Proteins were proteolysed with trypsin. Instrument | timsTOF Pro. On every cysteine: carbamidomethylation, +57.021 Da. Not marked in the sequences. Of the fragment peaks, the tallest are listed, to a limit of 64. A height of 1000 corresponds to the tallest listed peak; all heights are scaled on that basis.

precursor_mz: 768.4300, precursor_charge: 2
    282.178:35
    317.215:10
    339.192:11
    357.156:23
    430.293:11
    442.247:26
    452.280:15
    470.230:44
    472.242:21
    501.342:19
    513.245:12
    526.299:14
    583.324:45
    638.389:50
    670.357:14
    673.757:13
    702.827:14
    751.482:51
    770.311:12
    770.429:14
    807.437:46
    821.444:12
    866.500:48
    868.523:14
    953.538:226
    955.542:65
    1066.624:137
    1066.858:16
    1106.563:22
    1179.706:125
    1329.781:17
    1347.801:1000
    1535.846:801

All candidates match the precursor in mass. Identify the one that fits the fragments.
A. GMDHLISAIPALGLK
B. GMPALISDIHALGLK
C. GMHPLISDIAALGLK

Option B: GMPALISDIHALGLK. Count of matched b and y ions: 4 for A, 13 for B and 4 for C.

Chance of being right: 0.99
Annotated peaks:
m/z 282.178: internal PAL
m/z 317.215: y3
m/z 357.156: b4
m/z 501.342: y5
m/z 583.324: b6
m/z 638.389: y6
m/z 670.357: b7
m/z 751.482: y7
m/z 866.500: y8
m/z 953.538: y9
m/z 1066.624: y10
m/z 1106.563: b11
m/z 1179.706: y11
m/z 1329.781: y13-H2O
m/z 1347.801: y13